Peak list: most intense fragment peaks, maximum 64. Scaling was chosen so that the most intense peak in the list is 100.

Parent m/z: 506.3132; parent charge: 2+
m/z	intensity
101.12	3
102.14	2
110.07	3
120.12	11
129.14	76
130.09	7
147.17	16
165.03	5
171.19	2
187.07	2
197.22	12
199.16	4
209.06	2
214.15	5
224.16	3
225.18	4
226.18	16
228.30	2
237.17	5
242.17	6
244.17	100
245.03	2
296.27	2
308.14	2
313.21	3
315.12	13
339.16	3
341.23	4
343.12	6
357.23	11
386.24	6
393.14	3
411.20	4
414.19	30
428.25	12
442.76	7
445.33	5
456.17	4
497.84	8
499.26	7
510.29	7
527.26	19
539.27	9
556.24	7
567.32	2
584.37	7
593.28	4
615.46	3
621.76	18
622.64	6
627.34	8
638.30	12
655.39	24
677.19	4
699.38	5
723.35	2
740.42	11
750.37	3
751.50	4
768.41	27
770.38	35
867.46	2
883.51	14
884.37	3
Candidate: KIADQVIPK [confident]
PTMs: none | Molecular formula: C46H82N12O13 | Precursor error: -0.6 ppm | Intensity explained: 66% | Cleavages seen: 8 of 8
Annotated peaks: 147.17 y1, 244.17 y2, 357.23 y3, 584.37 y5, 699.38 y6, 770.38 y7, 883.51 y8, 242.17 b2, 313.21 b3, 428.25 b4, 556.24 b5, 655.39 b6, 768.41 b7, 129.14 y1-H2O, 226.18 y2-H2O, 339.16 y3-H2O, 567.32 y5-NH3, 224.16 b2-H2O, 225.18 b2-NH3, 296.27 b3-NH3, 411.20 b4-NH3, 539.27 b5-NH3, 638.30 b6-NH3, 750.37 b7-H2O, 751.50 b7-NH3, 101.12 a1, 214.15 a2, 627.34 a6, 740.42 a7, 884.37 y8 isotope

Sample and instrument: For digestion, trypsin was used. The measurements were made on Orbitrap Fusion Lumos. MS2 resolution: low (0.5 m/z tolerance).